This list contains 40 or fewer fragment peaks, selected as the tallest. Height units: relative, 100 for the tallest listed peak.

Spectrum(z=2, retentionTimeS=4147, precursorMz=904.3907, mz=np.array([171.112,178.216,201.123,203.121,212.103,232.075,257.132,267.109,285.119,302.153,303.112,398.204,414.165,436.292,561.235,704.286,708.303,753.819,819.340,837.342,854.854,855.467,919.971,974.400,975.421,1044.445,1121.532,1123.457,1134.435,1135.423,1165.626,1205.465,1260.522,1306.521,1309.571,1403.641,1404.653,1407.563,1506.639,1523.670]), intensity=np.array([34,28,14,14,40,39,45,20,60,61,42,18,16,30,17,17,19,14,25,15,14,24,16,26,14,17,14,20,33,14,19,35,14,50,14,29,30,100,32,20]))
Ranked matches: {"VAMVTTAC[Carbamidomethyl]HEFFEHE": "99%"}
Modifications: carbamidomethylation on C8 | Matched intensity: 60% | Bond coverage: 13 of 14 | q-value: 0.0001 | Source protein: Protein S100-B (S100B, P04271) | Specificity: one end was not made by the enzyme | Order not shown by the fragments: H14-E15
Ion assignments: 171.112 -> b2, 201.123 -> VT internal, 232.075 -> AC[Carbamidomethyl] internal, 267.109 -> y2-H2O, 285.119 -> y2, 302.153 -> b3, 414.165 -> y3, 561.235 -> y4, 704.286 -> y11^2+, 708.303 -> y5, 753.819 -> y12^2+, 819.340 -> y13^2+, 837.342 -> y6, 854.854 -> y14^2+, 974.400 -> y7, 1134.435 -> y8, 1205.465 -> y9, 1306.521 -> y10, 1407.563 -> y11, 1506.639 -> y12, 1523.670 -> b13

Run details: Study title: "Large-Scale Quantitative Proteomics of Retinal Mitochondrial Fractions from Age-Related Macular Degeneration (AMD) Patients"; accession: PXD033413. The origin of the sample is Homo sapiens. Protease used: trypsin. The measurements were made on Orbitrap Fusion Lumos.